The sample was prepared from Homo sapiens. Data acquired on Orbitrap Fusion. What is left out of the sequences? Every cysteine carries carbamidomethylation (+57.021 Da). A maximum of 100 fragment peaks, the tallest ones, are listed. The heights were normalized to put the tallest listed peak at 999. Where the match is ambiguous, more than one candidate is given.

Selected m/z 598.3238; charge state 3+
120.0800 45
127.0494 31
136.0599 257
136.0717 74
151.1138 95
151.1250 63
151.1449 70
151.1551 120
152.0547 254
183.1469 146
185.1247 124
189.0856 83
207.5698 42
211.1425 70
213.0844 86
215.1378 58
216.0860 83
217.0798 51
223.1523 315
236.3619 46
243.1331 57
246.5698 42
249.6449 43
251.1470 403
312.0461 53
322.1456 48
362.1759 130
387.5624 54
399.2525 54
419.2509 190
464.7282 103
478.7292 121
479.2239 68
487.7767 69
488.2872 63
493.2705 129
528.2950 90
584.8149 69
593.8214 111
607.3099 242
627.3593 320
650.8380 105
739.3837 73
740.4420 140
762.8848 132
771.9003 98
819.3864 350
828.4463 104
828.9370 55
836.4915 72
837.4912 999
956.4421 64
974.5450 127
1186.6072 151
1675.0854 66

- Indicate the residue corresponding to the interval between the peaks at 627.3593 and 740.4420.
  They sit 113.0827 apart, and that matches leucine or isoleucine (L/I) (residue mass 113.0841).

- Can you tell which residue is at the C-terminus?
  It is arginine (R).

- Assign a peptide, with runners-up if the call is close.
  HLEINPDHPIVETLR(+10)
Estimated probability: 0.99

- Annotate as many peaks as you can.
  185.1247 = y1, 399.2525 = y3, 528.2950 = y4, 627.3593 = y5, 740.4420 = y6, 837.4912 = y7, 419.2509 = y7++, 974.5450 = y8, 487.7767 = y8++, 593.8214 = y10++, 650.8380 = y11++, 771.9003 = y13++, 828.4463 = y14++, 251.1470 = b2, 493.2705 = b4, 607.3099 = b5, 819.3864 = b7, 956.4421 = b8, 478.7292 = b8++, 584.8149 = y10-H2O++, 762.8848 = y13-H2O++, 362.1759 = b3-H2O, 223.1523 = a2, 183.1469 = internal PI-CO, 211.1425 = internal PI, 213.0844 = internal PD, 215.1378 = internal TL, 243.1331 = internal LE, 479.2239 = b8++ isotope, 488.2872 = y8++ isotope, 828.9370 = y14++ isotope

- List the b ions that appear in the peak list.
  b2, b4, b5, b7 and b8.

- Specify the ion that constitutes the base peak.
  Ion y7 is the peak at m/z 837.4912: the last 7 residues (PIVETLR), charge 1+.

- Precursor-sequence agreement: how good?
  By calculation the m/z is 598.3242, which means an error of -0.6 ppm.

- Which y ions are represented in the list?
  y1, y3, y4, y5, y6, y7, y8, y10, y11, y13 and y14.